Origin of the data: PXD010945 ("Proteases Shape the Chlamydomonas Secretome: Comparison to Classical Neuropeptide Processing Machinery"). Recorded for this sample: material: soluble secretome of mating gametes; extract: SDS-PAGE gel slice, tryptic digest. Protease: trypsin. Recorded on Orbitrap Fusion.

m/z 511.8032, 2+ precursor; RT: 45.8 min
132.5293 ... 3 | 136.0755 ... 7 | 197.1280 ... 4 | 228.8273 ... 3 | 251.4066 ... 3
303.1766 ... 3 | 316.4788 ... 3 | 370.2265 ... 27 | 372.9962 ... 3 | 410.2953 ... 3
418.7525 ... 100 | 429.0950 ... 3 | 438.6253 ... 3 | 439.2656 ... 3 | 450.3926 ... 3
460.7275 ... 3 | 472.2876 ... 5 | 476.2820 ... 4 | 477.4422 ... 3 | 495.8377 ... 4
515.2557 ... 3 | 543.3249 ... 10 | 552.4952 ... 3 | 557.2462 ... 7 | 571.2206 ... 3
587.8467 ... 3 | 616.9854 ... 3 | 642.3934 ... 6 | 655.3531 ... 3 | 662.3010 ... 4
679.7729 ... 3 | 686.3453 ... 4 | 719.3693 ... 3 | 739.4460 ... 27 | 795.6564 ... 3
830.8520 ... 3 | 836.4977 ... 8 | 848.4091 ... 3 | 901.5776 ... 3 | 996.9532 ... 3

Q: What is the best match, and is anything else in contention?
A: VSPPVAPVTR [confident]

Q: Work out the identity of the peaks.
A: 472.2876 -> y4; 543.3249 -> y5; 642.3934 -> y6; 739.4460 -> y7; 370.2265 -> y7^2; 836.4977 -> y8; 418.7525 -> y8^2; 197.1280 -> internal-PV

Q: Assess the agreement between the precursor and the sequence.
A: Since the calculated m/z is 511.8033, the error works out to -0.2 ppm.